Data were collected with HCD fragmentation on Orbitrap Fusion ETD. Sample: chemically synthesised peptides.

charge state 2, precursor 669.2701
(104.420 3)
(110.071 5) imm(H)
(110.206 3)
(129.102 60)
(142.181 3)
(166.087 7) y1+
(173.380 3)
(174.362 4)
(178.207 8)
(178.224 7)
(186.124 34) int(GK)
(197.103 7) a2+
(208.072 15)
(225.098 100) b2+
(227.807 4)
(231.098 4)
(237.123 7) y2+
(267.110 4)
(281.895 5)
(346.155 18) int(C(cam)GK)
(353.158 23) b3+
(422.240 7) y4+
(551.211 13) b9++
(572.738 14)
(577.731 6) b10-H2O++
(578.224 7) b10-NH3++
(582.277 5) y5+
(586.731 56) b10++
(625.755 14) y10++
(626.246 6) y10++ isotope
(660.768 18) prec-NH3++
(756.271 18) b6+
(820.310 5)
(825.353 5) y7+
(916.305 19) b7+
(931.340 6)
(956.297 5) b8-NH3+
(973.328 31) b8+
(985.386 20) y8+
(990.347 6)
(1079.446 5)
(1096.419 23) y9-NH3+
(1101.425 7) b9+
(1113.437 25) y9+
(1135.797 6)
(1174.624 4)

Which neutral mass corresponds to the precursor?
Take the m/z, subtract 1.00728, multiply what remains by 2, and you get 1336.526 Da.

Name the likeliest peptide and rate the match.
SHQC(cam)NEC(cam)GKAF, probability 99%

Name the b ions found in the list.
b2, b3, b6, b7, b8, b9 and b10.